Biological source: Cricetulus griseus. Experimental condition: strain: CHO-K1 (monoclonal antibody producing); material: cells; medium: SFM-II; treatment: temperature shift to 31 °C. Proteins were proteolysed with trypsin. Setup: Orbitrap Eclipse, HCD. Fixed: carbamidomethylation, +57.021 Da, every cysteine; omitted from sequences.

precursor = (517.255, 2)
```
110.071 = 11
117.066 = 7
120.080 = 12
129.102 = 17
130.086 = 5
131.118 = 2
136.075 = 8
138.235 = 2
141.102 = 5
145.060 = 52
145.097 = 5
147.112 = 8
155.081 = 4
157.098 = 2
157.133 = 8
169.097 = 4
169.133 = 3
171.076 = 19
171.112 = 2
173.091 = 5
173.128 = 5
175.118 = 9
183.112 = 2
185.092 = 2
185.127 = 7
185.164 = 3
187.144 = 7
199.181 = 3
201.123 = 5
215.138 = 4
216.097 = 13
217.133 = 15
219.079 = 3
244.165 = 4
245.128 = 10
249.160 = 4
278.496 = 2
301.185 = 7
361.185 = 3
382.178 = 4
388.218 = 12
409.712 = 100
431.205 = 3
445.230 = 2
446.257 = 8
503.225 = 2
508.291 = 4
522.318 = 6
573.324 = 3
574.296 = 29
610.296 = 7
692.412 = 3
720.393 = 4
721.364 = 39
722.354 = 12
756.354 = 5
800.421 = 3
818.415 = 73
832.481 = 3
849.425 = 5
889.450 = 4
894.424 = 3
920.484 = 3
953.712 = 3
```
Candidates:
1) SGAPFWSGPK, probability 0.99
PTMs: none; Monoisotopic mass: 1032.5029 Da; Share of listed intensity explained: 68%; Backbone bonds with an ion: 8 of 9; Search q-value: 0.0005; Protein's organism: Cricetulus griseus; Cleavage: one end was not made by the enzyme
Assigned peaks:
  117.066 a2+
  120.080 immonium F
  129.102 y1-H2O+
  130.086 y1-NH3+
  141.102 int(AP-CO)
  145.060 b2+
  147.112 y1+
  155.081 int(GP)
  169.097 int(AP)
  216.097 b3+
  217.133 int(PF-CO)
  244.165 y2+
  245.128 int(PF)
  301.185 y3+
  361.185 y6++
  388.218 y4+
  409.712 y7++
  431.205 int(PFW)
  445.230 y8++
  574.296 y5+
  721.364 y6+
  818.415 y7+
  889.450 y8+